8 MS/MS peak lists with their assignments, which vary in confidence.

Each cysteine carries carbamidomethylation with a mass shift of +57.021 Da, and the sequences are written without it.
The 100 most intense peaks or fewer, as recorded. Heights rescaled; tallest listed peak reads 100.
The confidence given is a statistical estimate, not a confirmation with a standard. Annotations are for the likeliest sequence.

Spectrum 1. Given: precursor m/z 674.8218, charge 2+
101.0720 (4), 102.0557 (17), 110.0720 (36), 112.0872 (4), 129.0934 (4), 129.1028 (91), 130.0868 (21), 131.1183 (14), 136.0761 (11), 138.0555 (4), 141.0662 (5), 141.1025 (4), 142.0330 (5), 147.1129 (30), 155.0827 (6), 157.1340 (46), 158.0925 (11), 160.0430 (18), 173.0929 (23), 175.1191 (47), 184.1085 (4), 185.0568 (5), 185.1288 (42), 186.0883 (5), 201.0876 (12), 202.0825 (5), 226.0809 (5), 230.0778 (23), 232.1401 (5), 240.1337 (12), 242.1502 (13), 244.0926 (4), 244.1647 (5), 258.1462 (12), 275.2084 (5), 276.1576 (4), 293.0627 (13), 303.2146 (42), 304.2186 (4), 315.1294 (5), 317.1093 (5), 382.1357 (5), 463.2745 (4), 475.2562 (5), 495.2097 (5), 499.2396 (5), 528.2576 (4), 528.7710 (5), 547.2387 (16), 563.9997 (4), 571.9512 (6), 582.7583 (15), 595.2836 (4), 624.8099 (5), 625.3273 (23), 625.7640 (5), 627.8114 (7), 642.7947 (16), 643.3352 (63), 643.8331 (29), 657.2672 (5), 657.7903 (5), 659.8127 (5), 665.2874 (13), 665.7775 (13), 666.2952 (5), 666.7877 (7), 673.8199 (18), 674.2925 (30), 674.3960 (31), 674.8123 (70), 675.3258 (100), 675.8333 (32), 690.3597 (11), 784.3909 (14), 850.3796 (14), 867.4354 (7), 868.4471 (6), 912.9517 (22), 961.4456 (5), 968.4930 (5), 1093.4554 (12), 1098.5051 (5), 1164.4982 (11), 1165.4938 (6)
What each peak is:
ion	m/z
y1 +R	175.1191
y2 +K	303.2146
y4 +GD	475.2562
y6 +SQ	690.3597
y7 +C	850.3796
y9 +NE	1093.4554
y9++	547.2387
y10 +A	1164.4982
y10++	582.7583
b2 +AL	185.1288
y1-NH3	158.0925
a2	157.1340
int. ANE	315.1294
imm. Q	101.0720
imm. E	102.0557
imm. R-NH3	112.0872
y2 M+1	304.2186
y10 M+1	1165.4938
ID: ALANECSQGDKR (0.99)
Formula: C52H89N19O21S | Theoretical neutral mass: 1347.6201 Da | From protein: ATPase family AAA domain-containing protein 2 (ATAD2, Q6PL18)

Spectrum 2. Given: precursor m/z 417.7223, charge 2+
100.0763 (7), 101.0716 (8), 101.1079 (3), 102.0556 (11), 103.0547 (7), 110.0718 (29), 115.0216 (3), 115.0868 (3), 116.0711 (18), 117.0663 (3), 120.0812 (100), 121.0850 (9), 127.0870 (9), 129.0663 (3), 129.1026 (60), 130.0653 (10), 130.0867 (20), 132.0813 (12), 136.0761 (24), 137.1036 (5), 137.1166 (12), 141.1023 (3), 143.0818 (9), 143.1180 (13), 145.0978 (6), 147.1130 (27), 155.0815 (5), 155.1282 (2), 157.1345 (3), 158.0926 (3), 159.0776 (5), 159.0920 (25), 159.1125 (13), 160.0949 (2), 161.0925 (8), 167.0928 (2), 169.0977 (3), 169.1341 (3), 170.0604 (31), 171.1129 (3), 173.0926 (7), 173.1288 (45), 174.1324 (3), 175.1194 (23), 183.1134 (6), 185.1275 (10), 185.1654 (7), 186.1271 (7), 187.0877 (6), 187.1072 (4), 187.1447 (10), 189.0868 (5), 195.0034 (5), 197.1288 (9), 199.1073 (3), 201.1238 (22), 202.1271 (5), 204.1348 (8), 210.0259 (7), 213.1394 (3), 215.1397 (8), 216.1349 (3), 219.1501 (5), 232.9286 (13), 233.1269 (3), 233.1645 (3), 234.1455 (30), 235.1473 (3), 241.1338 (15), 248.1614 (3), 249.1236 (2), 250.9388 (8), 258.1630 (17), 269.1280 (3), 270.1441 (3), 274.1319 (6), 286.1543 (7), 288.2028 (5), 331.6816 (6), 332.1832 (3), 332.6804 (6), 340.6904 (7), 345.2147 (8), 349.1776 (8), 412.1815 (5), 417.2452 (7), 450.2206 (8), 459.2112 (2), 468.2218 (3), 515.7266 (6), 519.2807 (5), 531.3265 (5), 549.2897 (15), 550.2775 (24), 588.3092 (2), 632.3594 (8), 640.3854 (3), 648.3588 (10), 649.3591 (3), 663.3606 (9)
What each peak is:
ion	m/z
y1 +K	147.1130
y2 +S	234.1455
y4 +TD	450.2206
y5 +V	549.2897
y6 +V	648.3588
b2 +WV	286.1543
y1-H2O	129.1026
y1-NH3	130.0867
y2-H2O	216.1349
a2	258.1630
imm. K	101.1079
imm. W	159.0920
imm. W M+1	160.0949
y2 M+1	235.1473
y6 M+1	649.3591
ID: WVVTDSK (0.99)
Formula: C38H59N9O12 | Theoretical neutral mass: 833.4283 Da | From protein: Disco-interacting protein 2 homolog B (DIP2B, Q9P265)

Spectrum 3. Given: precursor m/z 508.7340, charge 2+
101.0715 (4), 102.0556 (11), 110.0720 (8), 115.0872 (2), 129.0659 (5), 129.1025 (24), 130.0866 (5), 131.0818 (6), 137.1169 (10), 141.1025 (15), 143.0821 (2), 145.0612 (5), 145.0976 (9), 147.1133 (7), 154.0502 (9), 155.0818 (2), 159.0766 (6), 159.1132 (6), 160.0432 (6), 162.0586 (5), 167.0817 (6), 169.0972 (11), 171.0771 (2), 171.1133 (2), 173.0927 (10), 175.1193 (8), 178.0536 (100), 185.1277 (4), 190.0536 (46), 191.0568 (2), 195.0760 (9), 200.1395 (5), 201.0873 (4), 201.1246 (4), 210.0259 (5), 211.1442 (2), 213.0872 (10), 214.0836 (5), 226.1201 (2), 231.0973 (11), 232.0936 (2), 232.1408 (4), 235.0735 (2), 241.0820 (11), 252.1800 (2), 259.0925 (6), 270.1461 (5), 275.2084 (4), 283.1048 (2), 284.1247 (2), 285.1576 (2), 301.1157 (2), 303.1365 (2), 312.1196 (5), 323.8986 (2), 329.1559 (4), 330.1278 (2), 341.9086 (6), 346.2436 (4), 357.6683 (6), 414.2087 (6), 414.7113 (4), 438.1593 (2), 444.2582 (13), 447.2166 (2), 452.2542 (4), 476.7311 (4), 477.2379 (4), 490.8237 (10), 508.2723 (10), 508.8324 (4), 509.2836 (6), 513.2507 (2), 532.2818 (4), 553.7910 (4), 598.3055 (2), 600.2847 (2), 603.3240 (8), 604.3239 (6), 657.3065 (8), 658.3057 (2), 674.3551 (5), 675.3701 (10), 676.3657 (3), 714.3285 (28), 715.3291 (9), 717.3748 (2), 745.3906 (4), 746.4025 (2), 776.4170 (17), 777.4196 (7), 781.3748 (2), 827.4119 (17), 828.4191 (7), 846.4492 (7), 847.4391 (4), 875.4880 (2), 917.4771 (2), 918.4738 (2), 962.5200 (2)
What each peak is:
ion	m/z
y1 +R	175.1193
y2 +G	232.1408
y5 +GSH	513.2507
y6 +S	600.2847
y7 +G	657.3065
y7++	329.1559
y8 +G	714.3285
y8++	357.6683
y9 +L	827.4119
y9++	414.2087
b1 +(ac)-M(ox)	190.0536
b2 +L	303.1365
a1	162.0586
precursor-CH4SO++	476.7311
int. SGS-H2O	214.0836
int. SGS	232.0936
imm. H	110.0720
b1 M+1	191.0568
y9++ M+1	414.7113
y7 M+1	658.3057
y8 M+1	715.3291
y9 M+1	828.4191
ID: (ac)-M(ox)LGGSGSHGR (0.99)
Formula: C39H65N15O15S | Theoretical neutral mass: 1015.4505 Da | From protein: Isoform 3 of Caldesmon (CALD1, Q05682-3)

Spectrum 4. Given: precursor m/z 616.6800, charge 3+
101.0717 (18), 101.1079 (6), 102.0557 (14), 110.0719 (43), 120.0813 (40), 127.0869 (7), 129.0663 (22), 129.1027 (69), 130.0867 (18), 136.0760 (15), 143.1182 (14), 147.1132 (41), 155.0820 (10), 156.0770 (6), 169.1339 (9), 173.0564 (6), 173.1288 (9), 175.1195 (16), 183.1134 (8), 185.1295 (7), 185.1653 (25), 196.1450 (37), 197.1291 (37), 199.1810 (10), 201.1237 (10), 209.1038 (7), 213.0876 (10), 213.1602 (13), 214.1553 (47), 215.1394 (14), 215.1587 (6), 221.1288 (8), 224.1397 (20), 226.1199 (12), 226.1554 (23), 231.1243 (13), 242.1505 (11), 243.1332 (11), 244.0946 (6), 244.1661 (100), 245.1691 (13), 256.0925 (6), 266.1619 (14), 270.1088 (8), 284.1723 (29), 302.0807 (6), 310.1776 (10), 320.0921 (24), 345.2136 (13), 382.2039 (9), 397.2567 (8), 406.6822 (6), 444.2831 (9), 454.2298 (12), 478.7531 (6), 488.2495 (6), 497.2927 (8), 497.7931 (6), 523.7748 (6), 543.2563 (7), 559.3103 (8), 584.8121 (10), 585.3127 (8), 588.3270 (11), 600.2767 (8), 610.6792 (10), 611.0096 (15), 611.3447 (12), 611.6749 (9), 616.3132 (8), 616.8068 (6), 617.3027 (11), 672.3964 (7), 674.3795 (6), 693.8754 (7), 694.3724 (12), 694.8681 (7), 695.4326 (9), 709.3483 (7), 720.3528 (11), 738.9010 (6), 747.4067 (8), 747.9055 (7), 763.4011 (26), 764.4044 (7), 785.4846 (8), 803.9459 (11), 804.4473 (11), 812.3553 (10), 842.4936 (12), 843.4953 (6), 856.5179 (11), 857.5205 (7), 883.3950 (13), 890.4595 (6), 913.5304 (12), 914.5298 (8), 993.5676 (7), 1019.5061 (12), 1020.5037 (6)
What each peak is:
ion	m/z
y1 +K	147.1132
y2 +P	244.1661
y3 +T	345.2136
y4 +V	444.2831
y5 +D	559.3103
y6 +L	672.3964
y7 +L	785.4846
y8 +A	856.5179
y9 +H	993.5676
y9++	497.2927
y13++	747.4067
y14++ +I	803.9459
b2 +QI	242.1505
y1-H2O	129.1027
y1-NH3	130.0867
y2-H2O	226.1554
b2-H2O	224.1397
b6-H2O	709.3483
b8-NH3++	488.2495
b9-NH3++	523.7748
b12-H2O++	693.8754
b12-NH3++	694.3724
a1	101.0717
a2	214.1553
precursor-H2O+++	610.6792
precursor-NH3+++	611.0096
imm. K	101.1079
imm. E	102.0557
imm. H	110.0719
a2 M+1	215.1587
y2 M+1	245.1691
y9++ M+1	497.7931
precursor-NH3+++ M+1	611.3447
precursor-NH3+++ M+2	611.6749
b12-NH3++ M+1	694.8681
y13++ M+1	747.9055
y14++ M+1	804.4473
y8 M+1	857.5205
ID: QIIEQDKHALLDVTPK (0.99)
Formula: C82H138N22O26 | Theoretical neutral mass: 1847.0153 Da | From protein: Tight junction protein 2 (TJP2, Q9UDY2)

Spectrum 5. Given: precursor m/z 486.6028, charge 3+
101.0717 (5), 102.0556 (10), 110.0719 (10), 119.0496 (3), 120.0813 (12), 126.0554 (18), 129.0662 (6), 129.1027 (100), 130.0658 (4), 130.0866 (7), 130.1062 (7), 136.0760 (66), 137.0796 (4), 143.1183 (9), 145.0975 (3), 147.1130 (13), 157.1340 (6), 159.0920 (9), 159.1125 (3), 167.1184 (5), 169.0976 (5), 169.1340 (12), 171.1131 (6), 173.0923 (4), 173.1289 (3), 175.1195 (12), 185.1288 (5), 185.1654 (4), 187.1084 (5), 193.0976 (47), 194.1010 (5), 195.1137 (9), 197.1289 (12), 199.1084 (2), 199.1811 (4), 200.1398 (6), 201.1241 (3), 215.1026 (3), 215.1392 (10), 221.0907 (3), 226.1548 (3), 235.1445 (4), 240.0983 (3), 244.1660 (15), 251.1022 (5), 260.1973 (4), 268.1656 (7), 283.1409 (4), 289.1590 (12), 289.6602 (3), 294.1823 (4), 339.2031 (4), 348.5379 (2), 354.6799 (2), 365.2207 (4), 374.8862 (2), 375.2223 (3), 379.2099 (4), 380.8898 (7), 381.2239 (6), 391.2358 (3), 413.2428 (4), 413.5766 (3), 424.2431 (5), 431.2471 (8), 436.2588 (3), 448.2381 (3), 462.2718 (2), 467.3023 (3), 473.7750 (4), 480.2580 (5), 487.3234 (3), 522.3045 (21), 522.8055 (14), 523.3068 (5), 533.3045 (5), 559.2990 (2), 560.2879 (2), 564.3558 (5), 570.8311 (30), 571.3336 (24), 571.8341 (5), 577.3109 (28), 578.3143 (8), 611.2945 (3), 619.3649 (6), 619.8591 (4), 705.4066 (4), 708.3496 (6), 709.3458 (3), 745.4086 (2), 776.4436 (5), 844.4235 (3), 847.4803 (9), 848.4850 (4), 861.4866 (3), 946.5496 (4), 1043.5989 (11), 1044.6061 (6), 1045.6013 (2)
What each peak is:
ion	m/z
y1 +R	175.1195
y3 +FG	379.2099
y4 +T	480.2580
y5 +P	577.3109
y5++	289.1590
y6 +K	705.4066
y7 +A	776.4436
y8 +A	847.4803
y8++	424.2431
y9 +V	946.5496
y9++	473.7750
y10 +P	1043.5989
y10++	522.3045
y11++ +P	570.8311
y11+++	380.8898
y12+++ +P	413.2428
b2 +GY	221.0907
y5-H2O	559.2990
y5-NH3	560.2879
a2	193.0976
int. PVA	268.1656
int. PPV	294.1823
int. PVAA	339.2031
int. PPVA	365.2207
int. PPPV	391.2358
int. PPVAA	436.2588
int. PPPVA	462.2718
int. PVAAK	467.3023
int. PPVAAK	564.3558
imm. F	120.0813
imm. Y	136.0760
imm. Y M+1	137.0796
a2 M+1	194.1010
y5++ M+1	289.6602
y11+++ M+1	381.2239
y12+++ M+1	413.5766
y10++ M+1	522.8055
y10++ M+2	523.3068
y11++ M+1	571.3336
y11++ M+2	571.8341
y5 M+1	578.3143
y8 M+1	848.4850
y10 M+1	1044.6061
y10 M+2	1045.6013
ID: GYPPPVAAKPTFGR (0.99)
Formula: C69H104N18O17 | Theoretical neutral mass: 1456.7827 Da | From protein: Tight junction protein 2 (TJP2, Q9UDY2)

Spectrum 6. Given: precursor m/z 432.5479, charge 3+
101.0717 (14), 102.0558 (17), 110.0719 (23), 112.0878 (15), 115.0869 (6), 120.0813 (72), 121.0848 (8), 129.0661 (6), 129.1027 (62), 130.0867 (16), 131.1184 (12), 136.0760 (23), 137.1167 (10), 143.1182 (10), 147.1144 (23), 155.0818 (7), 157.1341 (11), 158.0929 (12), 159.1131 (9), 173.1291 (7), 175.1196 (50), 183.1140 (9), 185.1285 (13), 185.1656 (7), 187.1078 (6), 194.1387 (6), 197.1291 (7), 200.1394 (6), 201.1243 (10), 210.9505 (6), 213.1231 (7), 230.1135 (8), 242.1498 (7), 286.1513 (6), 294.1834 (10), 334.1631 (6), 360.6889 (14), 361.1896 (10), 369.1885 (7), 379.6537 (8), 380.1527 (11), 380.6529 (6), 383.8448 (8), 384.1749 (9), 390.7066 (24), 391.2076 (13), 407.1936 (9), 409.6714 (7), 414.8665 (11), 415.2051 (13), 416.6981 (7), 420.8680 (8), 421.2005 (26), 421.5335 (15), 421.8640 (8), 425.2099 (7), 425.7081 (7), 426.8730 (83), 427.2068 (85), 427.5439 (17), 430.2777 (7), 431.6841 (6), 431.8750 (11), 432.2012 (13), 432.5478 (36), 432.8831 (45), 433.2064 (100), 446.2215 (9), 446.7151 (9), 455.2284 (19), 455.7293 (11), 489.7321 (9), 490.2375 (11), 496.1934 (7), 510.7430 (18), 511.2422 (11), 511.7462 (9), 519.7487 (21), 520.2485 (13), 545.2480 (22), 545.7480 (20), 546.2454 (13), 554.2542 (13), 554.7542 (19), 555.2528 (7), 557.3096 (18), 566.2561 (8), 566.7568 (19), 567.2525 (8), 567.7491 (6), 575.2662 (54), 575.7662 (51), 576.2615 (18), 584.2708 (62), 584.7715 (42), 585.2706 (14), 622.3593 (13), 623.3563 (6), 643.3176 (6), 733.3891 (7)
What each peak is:
ion	m/z
y1 +K	147.1144
y10++	584.2708
b2 +KA	200.1394
b9++	510.7430
b10++ +E	575.2662
y1-H2O	129.1027
y1-NH3	130.0867
b2-NH3	183.1140
b10-H2O++	566.2561
b10-NH3++	566.7568
precursor-NH3+++	426.8730
precursor+++	432.5478
imm. E	102.0558
imm. Y	136.0760
precursor-NH3+++ M+1	427.2068
precursor-NH3+++ M+2	427.5439
precursor+++ M+1	432.8831
b9++ M+1	511.2422
b9++ M+2	511.7462
b10++ M+1	575.7662
y10++ M+1	584.7715
y10++ M+2	585.2706
ID: KAAWAEYEAEK (0.30)

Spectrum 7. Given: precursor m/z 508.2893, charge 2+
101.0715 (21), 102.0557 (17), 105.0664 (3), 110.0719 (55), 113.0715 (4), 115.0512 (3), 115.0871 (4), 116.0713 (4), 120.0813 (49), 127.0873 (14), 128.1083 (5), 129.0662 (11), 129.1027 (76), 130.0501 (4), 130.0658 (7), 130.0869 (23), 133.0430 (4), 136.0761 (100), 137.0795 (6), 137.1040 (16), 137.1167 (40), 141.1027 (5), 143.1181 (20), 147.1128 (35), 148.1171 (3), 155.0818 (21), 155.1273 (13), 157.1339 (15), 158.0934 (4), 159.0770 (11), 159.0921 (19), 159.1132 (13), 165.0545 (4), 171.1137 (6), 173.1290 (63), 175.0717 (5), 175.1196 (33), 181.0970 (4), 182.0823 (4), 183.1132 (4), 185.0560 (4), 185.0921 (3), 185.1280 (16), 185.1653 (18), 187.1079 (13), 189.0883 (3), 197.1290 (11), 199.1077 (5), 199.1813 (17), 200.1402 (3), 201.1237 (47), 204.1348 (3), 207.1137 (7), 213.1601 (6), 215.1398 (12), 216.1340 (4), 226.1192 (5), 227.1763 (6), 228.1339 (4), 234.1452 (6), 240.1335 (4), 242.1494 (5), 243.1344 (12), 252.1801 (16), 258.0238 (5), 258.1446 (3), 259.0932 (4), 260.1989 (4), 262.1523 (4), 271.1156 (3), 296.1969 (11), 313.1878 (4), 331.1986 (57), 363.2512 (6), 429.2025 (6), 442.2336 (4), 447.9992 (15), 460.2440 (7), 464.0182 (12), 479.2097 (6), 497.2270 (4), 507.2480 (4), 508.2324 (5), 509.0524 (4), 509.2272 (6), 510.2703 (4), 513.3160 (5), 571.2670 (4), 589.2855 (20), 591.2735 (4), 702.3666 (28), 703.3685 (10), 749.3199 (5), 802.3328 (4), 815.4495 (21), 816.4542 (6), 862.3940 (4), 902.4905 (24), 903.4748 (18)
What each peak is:
ion	m/z
y1 +K	147.1128
y2 +S	234.1452
y3 +P	331.1986
y4 +E	460.2440
y5 +E	589.2855
y6 +L	702.3666
y7 +I	815.4495
y8 +S	902.4905
b2 +IS	201.1237
y1-H2O	129.1027
y1-NH3	130.0869
y2-H2O	216.1340
y3-H2O	313.1878
y4-H2O	442.2336
y5-H2O	571.2670
b2-H2O	183.1132
b3-H2O	296.1969
a2	173.1290
imm. E	102.0557
y1 M+1	148.1171
y6 M+1	703.3685
y7 M+1	816.4542
ID: ISILEEPSK (0.99)
Formula: C45H78N10O16 | Theoretical neutral mass: 1014.5597 Da | From protein: SPATS2-like protein (SPATS2L, Q9NUQ6)

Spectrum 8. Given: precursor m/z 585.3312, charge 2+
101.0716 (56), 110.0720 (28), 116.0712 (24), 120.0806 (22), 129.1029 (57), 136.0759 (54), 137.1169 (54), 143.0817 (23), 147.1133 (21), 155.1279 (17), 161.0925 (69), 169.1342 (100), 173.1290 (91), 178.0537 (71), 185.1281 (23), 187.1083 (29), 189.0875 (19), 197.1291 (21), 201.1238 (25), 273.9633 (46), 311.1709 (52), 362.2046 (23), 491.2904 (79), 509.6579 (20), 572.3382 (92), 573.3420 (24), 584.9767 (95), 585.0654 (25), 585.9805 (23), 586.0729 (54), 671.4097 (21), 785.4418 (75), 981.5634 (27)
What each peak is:
ion	m/z
y1 +K	147.1133
y3 +SQ	362.2046
y5 +PI	572.3382
y6 +V	671.4097
y7 +N	785.4418
y9 +PV	981.5634
y9++	491.2904
b2 +ST	189.0875
y1-H2O	129.1029
a2	161.0925
int. PVN	311.1709
imm. Q	101.0716
y5 M+1	573.3420
ID: STPVNVPISQK (0.99)
Formula: C51H88N14O17 | Theoretical neutral mass: 1168.6452 Da | From protein: Programmed cell death 6-interacting protein (PDCD6IP, Q8WUM4)

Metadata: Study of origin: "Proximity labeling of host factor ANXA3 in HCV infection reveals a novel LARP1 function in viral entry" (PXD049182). The study looks for host proteins near annexin A3 (ANXA3) in hepatitis C virus-infected hepatoma cells, using BioID2 proximity labeling with SILAC quantification. ANXA3-BioID2 or BioID2-only cells, HCV-infected or uninfected, were biotin-labeled. SILAC-labeled Huh7.5 cells, biotin labeling, streptavidin pull-down of mixed light/heavy lysates, SDS-PAGE and in-gel trypsin digestion; nanoAcquity C18 60 min gradient, Q Exactive DDA top15 HCD. Recorded for this sample: organism: Homo sapiens; hepatitis C virus; strain: Huh7.5; material: cell lysate streptavidin pull-down; extract: biotinylated proteins, streptavidin enrichment, in-gel trypsin digest. The protease used was trypsin. MS instrument: Q Exactive | fragmentation: HCD.